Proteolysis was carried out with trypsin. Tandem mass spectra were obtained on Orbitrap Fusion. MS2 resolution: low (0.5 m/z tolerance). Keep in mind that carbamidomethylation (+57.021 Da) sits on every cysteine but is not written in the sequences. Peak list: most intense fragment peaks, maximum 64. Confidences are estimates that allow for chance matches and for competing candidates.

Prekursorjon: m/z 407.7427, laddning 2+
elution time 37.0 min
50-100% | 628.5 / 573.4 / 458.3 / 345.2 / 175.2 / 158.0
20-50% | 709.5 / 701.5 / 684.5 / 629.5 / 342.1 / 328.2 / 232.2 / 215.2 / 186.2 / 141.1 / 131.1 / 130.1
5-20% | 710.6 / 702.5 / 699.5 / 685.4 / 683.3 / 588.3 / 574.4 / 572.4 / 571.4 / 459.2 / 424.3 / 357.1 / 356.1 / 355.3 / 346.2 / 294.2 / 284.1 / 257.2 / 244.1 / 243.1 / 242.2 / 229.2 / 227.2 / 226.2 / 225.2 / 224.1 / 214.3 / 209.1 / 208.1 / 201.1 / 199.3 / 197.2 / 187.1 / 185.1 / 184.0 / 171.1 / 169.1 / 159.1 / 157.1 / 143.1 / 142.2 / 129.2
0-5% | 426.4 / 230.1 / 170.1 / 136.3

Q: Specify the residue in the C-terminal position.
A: R (arginine).

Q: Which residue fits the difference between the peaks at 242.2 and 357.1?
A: A residue mass of 115.0, that of aspartate (D), matches the observed gap of 114.9.

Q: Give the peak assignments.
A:
175.2  y1 +R
232.2  y2 +G
345.2  y3 +I
458.3  y4 +L
573.4  y5 +D
701.5  y6 +Q
242.2  b2 +LQ
357.1  b3 +D
157.1  y1-H2O
215.2  y2-NH3
224.1  b2-H2O
225.2  b2-NH3
459.2  y4 13C
574.4  y5 13C
702.5  y6 13C

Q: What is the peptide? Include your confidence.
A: LQDLIGR 0.99

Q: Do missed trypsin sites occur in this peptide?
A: No, none.